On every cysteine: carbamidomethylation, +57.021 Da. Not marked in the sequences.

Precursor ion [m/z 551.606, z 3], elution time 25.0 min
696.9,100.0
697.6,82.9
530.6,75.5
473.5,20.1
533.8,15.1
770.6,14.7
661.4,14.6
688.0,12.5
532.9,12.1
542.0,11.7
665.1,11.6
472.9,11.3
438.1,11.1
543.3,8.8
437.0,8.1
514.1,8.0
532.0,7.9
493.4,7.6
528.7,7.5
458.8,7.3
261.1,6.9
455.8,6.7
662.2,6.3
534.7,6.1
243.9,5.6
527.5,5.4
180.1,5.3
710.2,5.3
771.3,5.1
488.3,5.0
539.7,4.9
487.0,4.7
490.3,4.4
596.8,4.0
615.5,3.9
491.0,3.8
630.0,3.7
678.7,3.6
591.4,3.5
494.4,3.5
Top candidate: LM(+15.99)AEGRGEDSLAM(+15.99)LK - almost certain, 99%
Modified residues: oxidation on M2 and oxidation on M13
Chemical formula: C67H117N19O25S2
Cleavages seen: 6 of 14
Source protein: Paraflagellar rod component (Tb10.6k15.0140, Q389W3)
Position in protein: 163-177
Organism: Trypanosoma brucei
Precursor neutral mass: 1651.796 Da
Order not shown by the fragments: A3-E4, G5-D9, L11-M13, L14-K15
Fragment assignments:
261.1 b2
488.3 b9++
532.0 b10++
591.4 y5
596.8 y11++
661.4 y12++ or y6-NH3
688.0 y13-H2O++
696.9 y13++
697.6 b13++
770.6 y14++

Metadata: Biological source: Trypanosoma brucei. Sample details: material: cell lysate; treatment: affinity pull-down with TbUMSBP2 bait; extract: high-salt eluate, SDS-PAGE gel band, tryptic digest. Enzyme used for proteolysis: trypsin. Acquisition details: instrument LTQ Orbitrap, fragmentation CID. Expect fragment mass errors of up to 0.5 m/z.